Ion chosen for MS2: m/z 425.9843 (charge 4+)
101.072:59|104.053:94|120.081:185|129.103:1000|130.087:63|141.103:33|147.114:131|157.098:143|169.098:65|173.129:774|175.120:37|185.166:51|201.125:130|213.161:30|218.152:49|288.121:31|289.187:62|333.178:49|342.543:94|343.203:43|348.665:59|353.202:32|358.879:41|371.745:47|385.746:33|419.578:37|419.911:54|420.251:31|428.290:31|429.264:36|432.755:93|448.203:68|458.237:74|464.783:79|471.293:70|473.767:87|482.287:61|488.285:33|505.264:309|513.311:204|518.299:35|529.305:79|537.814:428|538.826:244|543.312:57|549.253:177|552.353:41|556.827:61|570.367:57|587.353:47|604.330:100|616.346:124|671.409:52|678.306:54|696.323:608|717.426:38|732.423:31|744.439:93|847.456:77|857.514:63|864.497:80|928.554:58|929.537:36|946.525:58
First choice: NKNTMSPALKQEIAR (highly likely)
Elemental formula: C71H125N23O23S; Species: Acididesulfobacillus acetoxydans; Stretches of unproven order: N1-T4, E12-A14
Matched peaks: 101.072: imm. Q | 104.053: imm. M | 175.120: y_1 | 342.543: y_9^3 | 429.264: y_7^2 | 458.237: b_4 | 464.783: y_8^2 | 488.285: y_4 | 513.311: y_9^2 | 556.827: y_10^2 | 616.346: y_5 | 744.439: y_6 | 928.554: y_8
Likely co-fragmented peptide: GVFTDGEK/2 at m/z 426.71, with 147.114: y_1 | 157.098: b_2 | 333.178: y_3 | 448.203: y_4 | 549.253: y_5 | 696.323: y_6

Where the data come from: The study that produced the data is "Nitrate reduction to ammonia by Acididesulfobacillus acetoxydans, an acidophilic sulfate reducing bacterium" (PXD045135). Species sampled: Acididesulfobacillus acetoxydans. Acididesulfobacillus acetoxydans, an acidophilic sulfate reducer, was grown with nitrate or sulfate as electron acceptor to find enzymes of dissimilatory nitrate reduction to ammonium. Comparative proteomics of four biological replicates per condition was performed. Recorded for this sample: strain: DSM 29876; material: cells; medium: anoxic basal medium with glycerol and yeast extract; time: mid-exponential phase; treatment: sulfate as electron acceptor (20 mM sulfate). Proteins were cut into peptides with trypsin. Mass spectrometer Orbitrap Exploris 480, fragmentation HCD.